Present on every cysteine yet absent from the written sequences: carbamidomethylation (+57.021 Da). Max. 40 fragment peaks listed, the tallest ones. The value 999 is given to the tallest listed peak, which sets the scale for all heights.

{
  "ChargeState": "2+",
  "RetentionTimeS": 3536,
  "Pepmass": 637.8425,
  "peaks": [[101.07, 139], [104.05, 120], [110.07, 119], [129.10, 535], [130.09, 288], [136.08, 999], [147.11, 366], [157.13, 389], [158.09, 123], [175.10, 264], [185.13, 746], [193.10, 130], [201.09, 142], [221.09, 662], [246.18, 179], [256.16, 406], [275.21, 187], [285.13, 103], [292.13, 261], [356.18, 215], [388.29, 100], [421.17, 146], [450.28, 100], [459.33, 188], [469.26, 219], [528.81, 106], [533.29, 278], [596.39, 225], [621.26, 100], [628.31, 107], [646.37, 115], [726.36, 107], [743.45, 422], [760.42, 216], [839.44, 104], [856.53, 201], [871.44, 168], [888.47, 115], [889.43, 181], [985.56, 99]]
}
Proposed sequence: IAAMQNLSAEVK
Confidence: 0.99
Mods: none
Theoretical neutral mass: 1273.6700 Da
Mass error: +0.3 ppm
Bond coverage: 8 of 11
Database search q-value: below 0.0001
Protein: Serine--tRNA ligase (serS, Q04M63)
Observed mass: 1273.670 Da
Order taken from the database: I1-A2, S8-E10
Peak assignments:
* 147.11 = y1
* 246.18 = y2
* 533.29 = y5
* 646.37 = y6
* 760.42 = y7
* 888.47 = y8
* 185.13 = b2
* 256.16 = b3
* 130.09 = y1-17
* 871.44 = y8-17
* 157.13 = a2
* 101.07 = imm(Q)
* 104.05 = imm(M)

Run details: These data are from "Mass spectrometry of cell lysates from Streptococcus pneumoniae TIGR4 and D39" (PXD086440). The study's record names Streptococcus pneumoniae TIGR4 and Streptococcus pneumoniae D39. Conditions of this sample: strain: TIGR4; genotype: wild type; material: cell lysate; extract: size-exclusion fractions 4-5, >10 kDa, SDS-PAGE band. The digest was prepared with trypsin. MS/MS acquired on Q Exactive HF.